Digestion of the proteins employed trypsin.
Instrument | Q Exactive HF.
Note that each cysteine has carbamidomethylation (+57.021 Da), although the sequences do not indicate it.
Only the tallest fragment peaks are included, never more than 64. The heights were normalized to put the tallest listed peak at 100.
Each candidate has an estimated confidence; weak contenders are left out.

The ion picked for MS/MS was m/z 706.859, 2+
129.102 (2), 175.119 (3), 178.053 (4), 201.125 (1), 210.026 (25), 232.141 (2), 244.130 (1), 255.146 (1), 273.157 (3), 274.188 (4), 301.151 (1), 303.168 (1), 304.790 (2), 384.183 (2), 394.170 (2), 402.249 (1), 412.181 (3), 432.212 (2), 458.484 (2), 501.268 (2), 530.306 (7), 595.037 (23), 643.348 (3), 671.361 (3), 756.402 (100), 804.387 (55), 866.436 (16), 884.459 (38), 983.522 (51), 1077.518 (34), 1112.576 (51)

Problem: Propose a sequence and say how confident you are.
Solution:
1. GSGVEVQPEQAVGR, near certain, 99%

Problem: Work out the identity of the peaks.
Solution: y_1 (175.119); y_2 (232.141); internal SGV (244.130); a_4 (273.157); b_4 (301.151); y_4 (402.249); b_5-H2O (412.181); y_5 (530.306); y_7 (756.402); y_8 (884.459); y_9 (983.522); y_10 (1112.576)

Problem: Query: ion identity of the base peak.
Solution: The signal at m/z 756.402 is annotated y_7: the last 7 residues (PEQAVGR), charge 1+.

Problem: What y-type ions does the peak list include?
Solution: y1, y2, y4, y5, y7, y8, y9 and y10.

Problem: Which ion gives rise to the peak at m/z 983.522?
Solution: What appears at m/z 983.522 is y_9, namely the last 9 residues (VQPEQAVGR), charge 1+.